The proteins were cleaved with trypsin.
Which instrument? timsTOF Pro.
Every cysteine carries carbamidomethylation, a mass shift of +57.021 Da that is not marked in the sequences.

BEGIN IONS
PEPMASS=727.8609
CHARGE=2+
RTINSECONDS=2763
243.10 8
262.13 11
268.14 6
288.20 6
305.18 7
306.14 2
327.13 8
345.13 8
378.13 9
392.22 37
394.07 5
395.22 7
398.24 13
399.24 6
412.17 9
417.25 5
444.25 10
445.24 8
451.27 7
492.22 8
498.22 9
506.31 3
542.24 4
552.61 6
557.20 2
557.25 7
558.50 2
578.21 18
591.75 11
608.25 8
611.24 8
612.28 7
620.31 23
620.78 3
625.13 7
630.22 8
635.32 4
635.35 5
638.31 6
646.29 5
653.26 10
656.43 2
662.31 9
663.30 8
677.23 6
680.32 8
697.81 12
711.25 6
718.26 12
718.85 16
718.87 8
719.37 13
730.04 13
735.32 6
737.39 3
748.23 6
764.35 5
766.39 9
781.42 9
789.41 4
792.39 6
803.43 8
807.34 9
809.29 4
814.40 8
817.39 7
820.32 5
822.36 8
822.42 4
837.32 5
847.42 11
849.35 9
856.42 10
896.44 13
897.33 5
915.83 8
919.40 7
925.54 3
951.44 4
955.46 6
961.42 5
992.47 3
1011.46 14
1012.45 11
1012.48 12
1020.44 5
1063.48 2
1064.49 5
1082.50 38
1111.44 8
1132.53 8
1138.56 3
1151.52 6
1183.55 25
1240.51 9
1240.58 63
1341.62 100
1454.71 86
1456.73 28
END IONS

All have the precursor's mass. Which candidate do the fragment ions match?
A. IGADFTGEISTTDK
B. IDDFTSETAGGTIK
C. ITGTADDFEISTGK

Answer C: ITGTADDFEISTGK. b and y ions matched to peaks: 2 for A, 1 for B and 12 for C.

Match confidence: probable
What each peak is: 305.18 [y3] | 392.22 [y4] | 444.25 [b5] | 612.28 [y12-NH3²⁺] | 620.78 [y12²⁺] | 662.31 [y13-H2O²⁺] | 718.85 [precursor-H2O²⁺] | 781.42 [y7] | 896.44 [y8] | 1011.46 [y9] | 1063.48 [b10] | 1064.49 [y10-H2O] | 1082.50 [y10] | 1132.53 [b11-H2O] | 1183.55 [y11] | 1240.58 [y12] | 1341.62 [y13] | 1454.71 [precursor]